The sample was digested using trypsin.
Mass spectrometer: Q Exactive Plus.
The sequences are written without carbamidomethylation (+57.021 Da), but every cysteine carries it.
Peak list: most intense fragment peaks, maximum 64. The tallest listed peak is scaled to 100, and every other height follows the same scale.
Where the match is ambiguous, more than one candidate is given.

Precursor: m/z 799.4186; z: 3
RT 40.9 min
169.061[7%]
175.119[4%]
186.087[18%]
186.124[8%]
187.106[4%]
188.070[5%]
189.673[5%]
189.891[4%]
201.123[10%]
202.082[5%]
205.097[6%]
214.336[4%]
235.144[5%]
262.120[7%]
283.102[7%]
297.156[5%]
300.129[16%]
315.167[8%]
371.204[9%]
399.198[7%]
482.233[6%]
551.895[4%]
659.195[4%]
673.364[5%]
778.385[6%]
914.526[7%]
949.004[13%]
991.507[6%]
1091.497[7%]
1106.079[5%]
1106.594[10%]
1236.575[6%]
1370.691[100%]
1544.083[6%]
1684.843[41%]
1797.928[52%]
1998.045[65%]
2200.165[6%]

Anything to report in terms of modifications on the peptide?
No, nothing to report.

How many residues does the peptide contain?
Residues: 21.

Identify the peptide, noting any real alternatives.
#1 GQNVTVISNLPEDDIKQLEQR	confident, 99%

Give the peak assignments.
b2-17 at 169.061, y1 at 175.119, b2 at 186.087, internal VT at 201.123, internal SN at 202.082, b3-17 at 283.102, internal NVT-18 at 297.156, b3 at 300.129, internal NVT at 315.167, a4 at 371.204, b4 at 399.198, b5-18 at 482.233, y5 at 673.364, y16^2 at 949.004, y19^2 at 1106.079, b11-17 at 1106.594, y11 at 1370.691, y14 at 1684.843, y15 at 1797.928, y17 at 1998.045

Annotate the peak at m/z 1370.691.
m/z 1370.691 is identified as y11, representing the last 11 residues (PEDDIKQLEQR), charge 1+.

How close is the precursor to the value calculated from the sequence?
Against the calculated m/z of 799.4187, the error is -0.1 ppm.

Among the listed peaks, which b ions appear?
b2, b3 and b4.

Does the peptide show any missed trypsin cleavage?
1; cleavage was missed after K16.